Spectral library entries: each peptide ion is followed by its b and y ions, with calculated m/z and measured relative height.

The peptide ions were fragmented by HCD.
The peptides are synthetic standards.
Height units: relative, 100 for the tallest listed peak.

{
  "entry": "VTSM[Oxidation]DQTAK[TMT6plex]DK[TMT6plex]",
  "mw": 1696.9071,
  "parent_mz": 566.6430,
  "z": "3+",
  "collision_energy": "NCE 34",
  "mz": [201.123,288.155,376.276,424.784,460.302,491.303,510.826,574.856,632.369,705.887,749.403,799.927],
  "intensity": [16.0,3.0,14.0,23.0,47.0,14.0,72.0,50.0,100.0,25.0,66.0,13.0],
  "label": ["b2","b3","y1","y3^2+","y4^2+","y2","y5^2+","y6^2+","y7^2+","y8^2+","y9^2+","y10^2+"]
}

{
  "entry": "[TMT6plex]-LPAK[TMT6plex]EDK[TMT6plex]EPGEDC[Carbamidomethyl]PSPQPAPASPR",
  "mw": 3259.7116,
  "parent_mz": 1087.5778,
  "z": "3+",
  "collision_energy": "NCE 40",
  "mz": [175.119,272.172,343.254,359.204,430.241,511.344,527.294,556.839,598.331,695.383,799.990,823.442,868.602,920.495,999.062,1007.527,1079.077,1104.580,1112.672,1264.610,1379.637,1662.754],
  "intensity": [27.0,23.0,87.0,14.0,7.0,10.0,37.0,13.0,8.0,54.0,15.0,7.0,7.0,49.0,15.0,9.0,6.0,47.0,34.0,100.0,13.0,32.0],
  "label": ["y1","y2","b1","y3","y4","b3","y5","b6^2+","y6","y7","b8^2+","y8","b4","y9","b12^2+","y10","b13^2+","y11","b6","y12","y13","y16"]
}

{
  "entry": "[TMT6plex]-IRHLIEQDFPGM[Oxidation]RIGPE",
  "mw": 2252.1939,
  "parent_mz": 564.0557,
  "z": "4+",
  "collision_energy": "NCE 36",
  "mz": [245.113,302.135,318.711,331.213,375.253,412.242,431.795,436.718,496.316,560.345,571.320,613.668,617.859,670.370,691.393,718.355,775.377,872.429],
  "intensity": [6.0,2.0,1.0,1.0,4.0,2.0,7.0,17.0,12.0,11.0,3.0,2.0,100.0,1.0,7.0,2.0,7.0,11.0],
  "label": ["y2","y3","b3^2+","b6^3+","b4^2+","b8^3+","b5^2+","y8^2+","b6^2+","b7^2+","y5","b13^3+","b8^2+","b15^3+","b9^2+","y6","y7","y8"]
}

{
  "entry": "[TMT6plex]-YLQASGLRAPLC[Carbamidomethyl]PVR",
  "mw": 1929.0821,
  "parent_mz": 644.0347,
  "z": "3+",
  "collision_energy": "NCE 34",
  "mz": [175.119,559.830,644.355,700.417,741.408,780.432],
  "intensity": [3.0,1.0,100.0,1.0,1.0,2.0],
  "label": ["y1","b8^2+","y5","b11^2+","y6","b12^2+"]
}

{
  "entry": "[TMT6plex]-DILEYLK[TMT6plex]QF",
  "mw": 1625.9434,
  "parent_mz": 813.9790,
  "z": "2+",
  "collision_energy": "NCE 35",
  "mz": [166.086,345.197,458.281,571.365,651.403,667.410,700.408,731.440,764.487,863.471,927.550,976.555,1056.593,1169.677,1282.761],
  "intensity": [14.1,100.0,76.8,53.5,49.5,65.7,98.0,61.6,39.4,70.7,46.5,42.4,36.4,38.4,28.3],
  "label": ["y1","b1","b2","b3","y3","b7^2+","b4","b8^2+","y4","b5","y5","b6","y6","y7","y8"]
}

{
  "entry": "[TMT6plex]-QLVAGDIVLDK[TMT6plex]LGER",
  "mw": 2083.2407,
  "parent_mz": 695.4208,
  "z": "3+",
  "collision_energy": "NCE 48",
  "mz": [175.119,304.162,358.229,361.183,416.266,471.313,474.267,570.381,579.856,636.398,641.418,698.440,813.467,831.525,926.551,946.552,1025.619,1059.636,1158.704,1253.730,1271.788,1443.837,1514.874],
  "intensity": [49.0,3.0,100.0,10.0,13.0,67.0,9.0,43.0,2.0,2.0,13.0,7.0,67.0,23.0,9.0,5.0,3.0,6.0,4.0,2.0,4.0,3.0,4.0],
  "label": ["y1","y2","b1","y3","y5^2+","b2","y4","b3","y8^2+","y9^2+","b4","b5","b6","y5","b7","y6","b8","y7","y8","b10","y9","y11","y12"]
}

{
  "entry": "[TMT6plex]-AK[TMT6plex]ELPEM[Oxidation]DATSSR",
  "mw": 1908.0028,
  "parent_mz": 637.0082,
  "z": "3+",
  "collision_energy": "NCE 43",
  "mz": [175.119,262.151,301.207,329.736,349.183,394.258,450.231,450.800,499.326,521.268,563.847,636.295,658.465,694.878,787.508,900.592],
  "intensity": [20.0,6.0,8.0,8.0,10.0,100.0,5.0,46.0,6.0,49.0,22.0,8.0,3.0,3.0,10.0,5.0],
  "label": ["y1","y2","b1","b2^2+","y3","b3^2+","y4","b4^2+","b5^2+","y5","b6^2+","y6","b2","b8^2+","b3","b4"]
}

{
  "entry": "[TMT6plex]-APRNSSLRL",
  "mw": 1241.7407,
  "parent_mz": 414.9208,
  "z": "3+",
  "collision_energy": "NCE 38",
  "mz": [132.102,277.684,288.203,301.207,334.706,378.222,398.260,401.287,421.738,471.778,478.280,488.319,554.361,575.351,689.394,842.468],
  "intensity": [9.0,27.0,17.0,100.0,8.0,12.0,3.0,18.0,48.0,17.0,26.0,9.0,2.0,19.0,15.0,2.0],
  "label": ["y1","b3^2+","y2","b1","b4^2+","b5^2+","b2","y3","b6^2+","y8^2+","b7^2+","y4","b3","y5","y6","b6"]
}

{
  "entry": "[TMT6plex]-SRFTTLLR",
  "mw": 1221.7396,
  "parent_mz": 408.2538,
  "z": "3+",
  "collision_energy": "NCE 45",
  "mz": [175.119,237.155,288.203,310.690,317.202,361.213,375.729,401.287,411.737,468.279,473.303,502.335,721.419,750.451,822.467],
  "intensity": [100.0,20.0,21.0,2.0,20.0,4.0,14.0,17.0,6.0,2.0,2.0,21.0,1.0,15.0,2.0],
  "label": ["y1","b2^2+","y2","b3^2+","b1","b4^2+","y6^2+","y3","b5^2+","b6^2+","b2","y4","b4","y6","b5"]
}